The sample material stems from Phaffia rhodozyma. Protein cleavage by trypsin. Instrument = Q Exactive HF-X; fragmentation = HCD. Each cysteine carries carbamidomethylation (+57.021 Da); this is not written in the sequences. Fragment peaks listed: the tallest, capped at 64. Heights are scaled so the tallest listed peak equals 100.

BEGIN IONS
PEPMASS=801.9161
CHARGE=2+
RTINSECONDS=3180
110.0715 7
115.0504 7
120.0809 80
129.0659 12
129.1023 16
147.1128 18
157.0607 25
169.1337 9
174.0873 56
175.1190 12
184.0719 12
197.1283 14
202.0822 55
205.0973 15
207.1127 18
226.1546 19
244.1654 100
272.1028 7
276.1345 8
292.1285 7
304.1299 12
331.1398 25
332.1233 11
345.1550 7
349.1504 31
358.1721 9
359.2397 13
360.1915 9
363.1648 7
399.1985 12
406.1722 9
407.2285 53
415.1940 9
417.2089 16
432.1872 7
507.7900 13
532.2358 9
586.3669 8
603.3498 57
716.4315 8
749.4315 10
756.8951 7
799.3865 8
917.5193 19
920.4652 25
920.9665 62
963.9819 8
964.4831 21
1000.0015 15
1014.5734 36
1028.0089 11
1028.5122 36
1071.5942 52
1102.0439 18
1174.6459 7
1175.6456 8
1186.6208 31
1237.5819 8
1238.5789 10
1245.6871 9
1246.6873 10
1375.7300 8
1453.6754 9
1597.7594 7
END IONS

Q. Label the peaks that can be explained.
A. 1071.5942 [y10+] | 1014.5734 [y9+] | 1186.6208 [y11+] | 349.1504 [int AYN] | 157.0607 [b2-H2O+] | 917.5193 [y8+] | 417.2089 [b3+] | 359.2397 [y3+] | 507.7900 [y9++] | 399.1985 [b3-H2O+] | 175.1190 [y1+] | 749.4315 [y6+] | 532.2358 [b4+] | 415.1940 [int K(gg)DG] | 586.3669 [y5+]

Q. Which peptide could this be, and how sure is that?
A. SSK(gg)DGPPAYNIALR (prob. 99%)